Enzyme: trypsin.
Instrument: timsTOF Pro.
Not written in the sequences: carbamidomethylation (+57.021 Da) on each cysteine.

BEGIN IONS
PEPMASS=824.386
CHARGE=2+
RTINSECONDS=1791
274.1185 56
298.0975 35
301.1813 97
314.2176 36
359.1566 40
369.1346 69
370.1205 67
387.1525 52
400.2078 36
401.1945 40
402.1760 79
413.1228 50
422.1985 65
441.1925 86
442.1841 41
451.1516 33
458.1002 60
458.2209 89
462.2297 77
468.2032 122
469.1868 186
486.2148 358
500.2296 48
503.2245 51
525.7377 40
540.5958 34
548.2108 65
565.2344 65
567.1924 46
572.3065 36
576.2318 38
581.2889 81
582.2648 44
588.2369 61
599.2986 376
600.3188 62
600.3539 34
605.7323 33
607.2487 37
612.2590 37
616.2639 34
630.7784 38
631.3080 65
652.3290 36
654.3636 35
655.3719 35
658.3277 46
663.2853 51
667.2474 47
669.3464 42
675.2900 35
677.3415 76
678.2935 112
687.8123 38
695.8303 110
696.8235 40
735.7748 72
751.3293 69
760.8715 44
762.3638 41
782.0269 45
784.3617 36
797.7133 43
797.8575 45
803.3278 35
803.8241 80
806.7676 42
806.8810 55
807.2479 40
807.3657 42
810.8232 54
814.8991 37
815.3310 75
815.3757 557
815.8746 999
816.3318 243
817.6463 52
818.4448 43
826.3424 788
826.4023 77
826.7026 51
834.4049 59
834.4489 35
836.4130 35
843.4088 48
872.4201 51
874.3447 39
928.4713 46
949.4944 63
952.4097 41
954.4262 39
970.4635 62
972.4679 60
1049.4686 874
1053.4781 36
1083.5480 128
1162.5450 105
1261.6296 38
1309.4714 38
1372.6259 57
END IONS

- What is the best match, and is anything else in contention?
  QEEVIPHHSEWEK
Confidence: very high

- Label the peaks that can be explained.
  359.1566 -> a3 | 369.1346 -> b3-H2O | 370.1205 -> b3-NH3 | 387.1525 -> b3 | 458.2209 -> a4 | 462.2297 -> y3 | 468.2032 -> b4-H2O | 469.1868 -> b4-NH3 | 486.2148 -> b4 | 581.2889 -> b5-H2O | 582.2648 -> b5-NH3 | 599.2986 -> b5 | 631.3080 -> y10++ | 678.2935 -> b11-NH3++ | 695.8303 -> y11++ | 751.3293 -> b12++ | 815.3757 -> y6 | 815.8746 -> prec-NH3++ | 952.4097 -> y7 | 970.4635 -> b8 | 1049.4686 -> y8 | 1162.5450 -> y9 | 1261.6296 -> y10 | 1372.6259 -> b11

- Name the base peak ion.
  m/z 815.8746: prec-NH3++, the whole peptide after loss of ammonia.

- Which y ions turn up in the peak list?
  y3, y6, y7, y8, y9, y10 and y11.

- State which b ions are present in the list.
  b3, b4, b5, b8, b11 and b12.